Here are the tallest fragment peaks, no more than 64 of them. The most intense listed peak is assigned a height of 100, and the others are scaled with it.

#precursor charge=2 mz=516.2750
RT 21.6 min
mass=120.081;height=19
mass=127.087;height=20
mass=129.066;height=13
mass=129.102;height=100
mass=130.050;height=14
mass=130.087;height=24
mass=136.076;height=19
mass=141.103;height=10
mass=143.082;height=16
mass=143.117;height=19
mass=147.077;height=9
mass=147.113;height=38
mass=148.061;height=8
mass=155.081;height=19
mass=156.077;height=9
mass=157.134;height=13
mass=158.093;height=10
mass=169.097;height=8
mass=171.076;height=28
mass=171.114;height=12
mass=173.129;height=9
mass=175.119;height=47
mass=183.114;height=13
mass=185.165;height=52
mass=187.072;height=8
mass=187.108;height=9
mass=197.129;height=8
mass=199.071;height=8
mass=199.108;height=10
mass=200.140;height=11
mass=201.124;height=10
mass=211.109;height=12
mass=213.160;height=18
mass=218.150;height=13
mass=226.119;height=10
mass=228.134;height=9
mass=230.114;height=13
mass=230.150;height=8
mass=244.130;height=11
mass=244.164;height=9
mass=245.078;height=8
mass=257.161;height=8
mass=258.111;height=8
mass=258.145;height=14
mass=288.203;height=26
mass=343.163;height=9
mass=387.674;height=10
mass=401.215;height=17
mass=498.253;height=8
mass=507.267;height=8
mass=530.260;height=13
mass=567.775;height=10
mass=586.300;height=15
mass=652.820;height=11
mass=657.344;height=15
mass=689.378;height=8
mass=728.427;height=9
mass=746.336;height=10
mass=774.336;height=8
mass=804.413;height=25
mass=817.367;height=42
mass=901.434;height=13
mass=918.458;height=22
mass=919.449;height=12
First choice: LNDEQTLAK - likely, 75%; LNDDEVKAK - unlikely, 25%
Measured neutral mass: 1030.535 Da
Interpreted peaks (top candidate): 129.102 y1-18; 130.087 y1-17; 147.113 y1; 200.140 a2; 201.124 y2-17; 211.109 b2-17; 218.150 y2; 228.134 b2; 343.163 b3; 507.267 parent-18^2; 689.378 y6; 804.413 y7; 901.434 y8-17; 918.458 y8

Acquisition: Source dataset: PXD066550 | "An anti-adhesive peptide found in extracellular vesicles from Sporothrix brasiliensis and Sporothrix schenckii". The sample material stems from Sporothrix sp. Protease for the digest: trypsin. Instrument: Orbitrap Exploris 480, HCD.